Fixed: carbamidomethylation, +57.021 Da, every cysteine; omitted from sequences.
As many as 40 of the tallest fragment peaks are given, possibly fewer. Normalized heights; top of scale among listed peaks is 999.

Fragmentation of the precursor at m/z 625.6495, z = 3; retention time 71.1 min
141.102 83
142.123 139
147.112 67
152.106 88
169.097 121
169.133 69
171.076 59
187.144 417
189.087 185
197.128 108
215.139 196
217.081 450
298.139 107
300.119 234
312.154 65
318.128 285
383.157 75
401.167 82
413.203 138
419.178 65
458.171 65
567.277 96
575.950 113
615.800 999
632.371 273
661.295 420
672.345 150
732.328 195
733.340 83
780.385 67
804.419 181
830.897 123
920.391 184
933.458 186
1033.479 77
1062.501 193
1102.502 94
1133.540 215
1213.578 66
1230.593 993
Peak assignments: int PA-CO (141.102), y1+ (147.112), int PA (169.097), a2+ (187.144), int TD-CO (189.087), b2-H2O+ (197.128), b2+ (215.139), int TD (217.081), int PAE (298.139), int TTD-H2O (300.119), int TTD (318.128), b4-H2O+ (413.203), int TTDT (419.178), y10++ (567.277), y11++ (615.800), y5+ (632.371), y12++ (672.345), y14++ (780.385), y7+ (804.419), y15++ (830.897), y8+ (933.458), y9+ (1062.501), y10+ (1133.540), y11+ (1230.593)
Match: LTTDTLPAEEGDLRSEK - 0.99
Mass error: -0.1 ppm; Bonds covered: 10 of 16; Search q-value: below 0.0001; Protein match: Uncharacterized protein (Bd2391, Q6MKJ7); Residues: 119-135; Taxon: Bdellovibrio bacteriovorus; Stretches of unproven order: L1-T2, D4-T5, G11-D12, L13-E16

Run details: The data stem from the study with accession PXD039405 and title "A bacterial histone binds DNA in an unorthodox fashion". The enzyme used for digestion was trypsin. Fragmentation: HCD.